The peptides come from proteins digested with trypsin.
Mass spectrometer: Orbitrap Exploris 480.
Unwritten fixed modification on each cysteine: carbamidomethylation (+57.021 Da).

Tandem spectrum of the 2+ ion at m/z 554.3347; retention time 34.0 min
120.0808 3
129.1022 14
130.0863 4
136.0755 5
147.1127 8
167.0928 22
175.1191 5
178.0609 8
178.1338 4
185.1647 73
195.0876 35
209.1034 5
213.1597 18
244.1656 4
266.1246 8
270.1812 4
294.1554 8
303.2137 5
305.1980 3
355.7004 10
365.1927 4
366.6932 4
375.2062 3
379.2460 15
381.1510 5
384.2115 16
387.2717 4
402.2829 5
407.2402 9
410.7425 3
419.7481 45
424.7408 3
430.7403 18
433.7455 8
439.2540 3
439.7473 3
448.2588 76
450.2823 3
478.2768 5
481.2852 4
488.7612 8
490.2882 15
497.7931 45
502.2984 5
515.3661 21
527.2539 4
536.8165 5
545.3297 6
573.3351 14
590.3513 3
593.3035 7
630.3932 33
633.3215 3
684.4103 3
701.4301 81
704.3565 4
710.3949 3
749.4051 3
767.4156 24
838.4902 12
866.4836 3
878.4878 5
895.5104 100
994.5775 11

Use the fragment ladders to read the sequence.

With a charge of 2+, the precursor at m/z 554.3347 amounts to 1106.655 Da as a neutral molecule.

y ions read from the C-terminal end; the starting point is water plus a proton (19.018):
y1 147.1127: +128.0949 = K
y2 303.2137: +156.1010 = R
y3 402.2829: +99.0692 = V
y4 515.3661: +113.0832 = L/I
y5 630.3932: +115.0271 = D
y6 701.4301: +71.0369 = A
y7 838.4902: +137.0601 = H
y8 895.5104: +57.0202 = G
y9 994.5775: +99.0671 = V
From the final y ion to the whole peptide (MH+): 113.08 = L/I

b-ion series, N-terminus onward, starting at 1.007 (a proton):
b2 213.1597: +212.1524 = tentatively L/I + V, order unknown
b3 270.1812: +57.0215 = G
b4 407.2402: +137.0590 = H
b5 478.2768: +71.0366 = A
b6 593.3035: +115.0267 = D

The peptide assignment is IVGHADIVRK, for which the calculated mass is 1106.656 Da. Telling L from I takes more than these masses.

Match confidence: confident, 99%
Peak assignments: {"y1-H2O": 129.1022, "y1-NH3": 130.0863, "y1": 147.1127, "internal-GH-CO": 167.0928, "a2": 185.1647, "internal-GH": 195.0876, "internal-HA": 209.1034, "b2": 213.1597, "internal-GHA": 266.1246, "b3": 270.1812, "internal-VGH": 294.1554, "y2": 303.2137, "internal-VGHA": 365.1927, "a4": 379.2460, "internal-GHAD": 381.1510, "y3": 402.2829, "b4": 407.2402, "y7-H2O++": 410.7425, "y7++": 419.7481, "y8-H2O++": 439.2540, "y8-NH3++": 439.7473, "y8++": 448.2588, "a5": 450.2823, "b5": 478.2768, "b9++": 481.2852, "y9++": 497.7931, "y4": 515.3661, "precursor-H2O++": 545.3297, "b6": 593.3035, "y5": 630.3932, "y6-NH3": 684.4103, "y6": 701.4301, "y7": 838.4902, "y8-NH3": 878.4878, "y8": 895.5104, "y9": 994.5775}